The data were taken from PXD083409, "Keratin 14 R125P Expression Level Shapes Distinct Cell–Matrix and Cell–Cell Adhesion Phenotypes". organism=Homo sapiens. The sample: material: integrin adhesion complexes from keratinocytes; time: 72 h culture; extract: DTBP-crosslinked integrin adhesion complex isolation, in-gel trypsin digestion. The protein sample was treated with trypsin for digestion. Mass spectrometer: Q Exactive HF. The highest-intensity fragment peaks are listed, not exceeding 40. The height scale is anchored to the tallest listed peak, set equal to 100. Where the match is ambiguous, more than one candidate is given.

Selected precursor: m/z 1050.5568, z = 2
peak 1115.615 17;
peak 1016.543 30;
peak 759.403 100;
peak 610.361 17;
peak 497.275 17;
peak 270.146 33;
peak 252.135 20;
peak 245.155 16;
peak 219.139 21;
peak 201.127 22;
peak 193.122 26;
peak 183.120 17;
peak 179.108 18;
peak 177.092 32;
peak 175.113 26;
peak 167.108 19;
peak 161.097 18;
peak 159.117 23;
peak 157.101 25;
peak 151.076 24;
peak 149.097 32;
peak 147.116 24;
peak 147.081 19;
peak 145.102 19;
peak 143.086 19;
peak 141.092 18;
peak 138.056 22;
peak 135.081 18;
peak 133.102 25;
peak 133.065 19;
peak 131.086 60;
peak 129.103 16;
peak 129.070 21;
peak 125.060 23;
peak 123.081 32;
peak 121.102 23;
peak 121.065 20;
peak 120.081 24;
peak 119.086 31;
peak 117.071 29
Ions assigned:
* 147.116 = y1
* 759.403 = y7
* 1016.543 = y10
* 1115.615 = y11
* 270.146 = b2
* 497.275 = b4
* 610.361 = b5
* 129.103 = y1-H2O
* 252.135 = b2-H2O
Best candidate: [+42.0106]-VQLNLM[+15.9949]DLVSGIPATQSQK
Confidence: 40%
Next best: none found
Neutral mass: 2099.099 Da